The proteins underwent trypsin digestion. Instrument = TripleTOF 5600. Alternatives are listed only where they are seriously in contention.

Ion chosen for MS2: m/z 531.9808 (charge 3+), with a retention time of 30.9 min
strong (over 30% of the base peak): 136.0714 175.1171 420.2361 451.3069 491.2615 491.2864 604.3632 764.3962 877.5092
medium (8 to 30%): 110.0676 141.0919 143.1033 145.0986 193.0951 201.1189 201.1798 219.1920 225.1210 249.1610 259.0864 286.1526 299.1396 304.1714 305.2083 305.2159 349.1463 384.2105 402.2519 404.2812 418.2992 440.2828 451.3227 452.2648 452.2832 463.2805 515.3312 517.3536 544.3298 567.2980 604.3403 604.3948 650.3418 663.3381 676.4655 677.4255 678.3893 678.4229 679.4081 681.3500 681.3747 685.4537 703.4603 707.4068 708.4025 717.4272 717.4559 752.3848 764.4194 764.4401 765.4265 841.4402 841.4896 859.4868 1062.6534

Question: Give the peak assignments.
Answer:
y1 +R	175.1171
y4 +QLQ	544.3298
y6 +GY	764.3962
b1 +(itraq8)-D	420.2361
b2 +A	491.2864
b3 +I	604.3632
b4 +I	717.4559
y2-NH3	286.1526
a2	463.2805
tag ion	305.2159

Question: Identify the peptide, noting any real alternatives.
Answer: (itraq8)-DAIILGYQLQR
Probability correct: 0.99